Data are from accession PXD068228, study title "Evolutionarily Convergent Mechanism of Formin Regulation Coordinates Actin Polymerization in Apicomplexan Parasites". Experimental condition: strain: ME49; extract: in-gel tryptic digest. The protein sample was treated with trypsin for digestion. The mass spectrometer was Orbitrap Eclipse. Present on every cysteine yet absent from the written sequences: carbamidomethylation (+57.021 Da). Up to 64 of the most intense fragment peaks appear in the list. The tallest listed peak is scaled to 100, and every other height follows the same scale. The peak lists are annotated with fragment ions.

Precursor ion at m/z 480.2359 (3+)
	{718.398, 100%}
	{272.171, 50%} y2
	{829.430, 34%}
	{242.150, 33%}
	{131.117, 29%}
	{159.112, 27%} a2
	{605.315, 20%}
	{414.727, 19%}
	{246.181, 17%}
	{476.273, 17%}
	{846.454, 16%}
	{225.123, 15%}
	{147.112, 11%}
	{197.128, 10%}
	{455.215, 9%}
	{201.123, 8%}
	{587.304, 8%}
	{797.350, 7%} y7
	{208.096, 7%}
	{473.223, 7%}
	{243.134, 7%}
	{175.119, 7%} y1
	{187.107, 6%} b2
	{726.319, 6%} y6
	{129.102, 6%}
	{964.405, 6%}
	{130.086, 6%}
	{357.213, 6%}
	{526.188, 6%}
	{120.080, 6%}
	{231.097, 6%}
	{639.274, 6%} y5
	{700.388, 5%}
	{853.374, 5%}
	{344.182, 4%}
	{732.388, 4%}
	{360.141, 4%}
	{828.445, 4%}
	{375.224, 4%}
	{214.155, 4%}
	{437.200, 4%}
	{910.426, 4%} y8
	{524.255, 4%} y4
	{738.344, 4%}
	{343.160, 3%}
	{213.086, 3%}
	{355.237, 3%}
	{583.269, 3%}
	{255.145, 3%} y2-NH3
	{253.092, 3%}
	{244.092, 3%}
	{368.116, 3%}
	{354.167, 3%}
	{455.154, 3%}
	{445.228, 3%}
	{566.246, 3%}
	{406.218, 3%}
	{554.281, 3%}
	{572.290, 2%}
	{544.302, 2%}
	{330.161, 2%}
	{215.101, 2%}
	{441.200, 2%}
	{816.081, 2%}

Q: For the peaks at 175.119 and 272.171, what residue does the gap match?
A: For a gap of 97.052, the match is proline (P), with residue mass 97.053.

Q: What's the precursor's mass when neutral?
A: With 1.00728 as the proton mass, (m/z − 1.00728) × 3 = 1437.686 Da.

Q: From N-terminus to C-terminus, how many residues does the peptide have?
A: 13 residues.

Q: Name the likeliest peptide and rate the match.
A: SVQDVLASDHDPR (confidence 99%)
Further peaks fit a co-eluting peptide: LQLETEVK [z=2] - 147.112: y1, 242.150: b2, 246.181: y2, 375.224: y3, 476.273: y4, 605.315: y5, 718.398: y6, 846.454: y7